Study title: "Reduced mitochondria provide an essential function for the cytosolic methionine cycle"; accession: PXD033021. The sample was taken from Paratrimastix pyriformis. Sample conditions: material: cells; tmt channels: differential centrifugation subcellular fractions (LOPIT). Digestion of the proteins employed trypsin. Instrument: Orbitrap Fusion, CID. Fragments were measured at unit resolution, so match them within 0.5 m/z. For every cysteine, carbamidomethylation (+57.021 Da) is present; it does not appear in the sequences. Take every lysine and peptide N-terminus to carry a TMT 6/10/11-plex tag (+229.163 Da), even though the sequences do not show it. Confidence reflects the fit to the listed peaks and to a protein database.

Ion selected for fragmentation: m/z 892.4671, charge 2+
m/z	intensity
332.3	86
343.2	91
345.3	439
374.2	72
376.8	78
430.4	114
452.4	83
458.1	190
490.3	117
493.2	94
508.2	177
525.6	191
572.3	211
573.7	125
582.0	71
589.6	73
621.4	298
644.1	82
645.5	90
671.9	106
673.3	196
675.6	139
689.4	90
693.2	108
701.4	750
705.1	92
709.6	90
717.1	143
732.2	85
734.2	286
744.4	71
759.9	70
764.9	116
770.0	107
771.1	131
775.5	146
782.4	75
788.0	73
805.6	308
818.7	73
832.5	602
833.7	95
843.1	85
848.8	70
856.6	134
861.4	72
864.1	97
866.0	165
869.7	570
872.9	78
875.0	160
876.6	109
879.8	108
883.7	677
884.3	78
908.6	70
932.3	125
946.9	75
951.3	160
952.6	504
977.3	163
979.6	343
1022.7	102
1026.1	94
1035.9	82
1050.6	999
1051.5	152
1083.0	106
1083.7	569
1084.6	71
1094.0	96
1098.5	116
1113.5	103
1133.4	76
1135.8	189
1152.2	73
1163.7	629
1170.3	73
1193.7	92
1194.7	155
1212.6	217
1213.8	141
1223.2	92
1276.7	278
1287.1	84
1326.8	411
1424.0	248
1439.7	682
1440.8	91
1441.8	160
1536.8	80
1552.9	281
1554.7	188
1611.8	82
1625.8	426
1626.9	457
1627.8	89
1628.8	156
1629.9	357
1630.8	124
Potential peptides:
1) DLNEMFAILFEGR (0.99)
Modified residues: only the fixed ones
Formula: C78[13C]4H127N18[15N]O23S
Calculated mass: 1782.9177 Da
Error: +1.1 ppm
Backbone bonds with an ion: 11 of 12
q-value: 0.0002
From protein: V-type proton ATPase subunit a (PAPYR_10425, A0ABQ8U8U1)
Species: Paratrimastix pyriformis
Neutral mass: 1782.920 Da
Stretches of unproven order: G12-R13
Labelled peaks: {"y4": 508.2, "y5": 621.4, "y7": 805.6, "y8": 952.6, "y9": 1083.7, "y10": 1212.6, "y11": 1326.8, "y12": 1439.7, "b1": 345.3, "b3": 572.3, "b4": 701.4, "b5": 832.5, "b6": 979.6, "b7": 1050.6, "b8": 1163.7, "b9": 1276.7, "b10": 1424.0, "b11": 1552.9, "y3-18": 343.2, "y4-18": 490.3, "y10-18": 1194.7, "a2": 430.4, "prec-18^2+": 883.7, "b5 isotope": 833.7, "b7 isotope": 1051.5, "y9 isotope": 1084.6, "y12 isotope": 1440.8}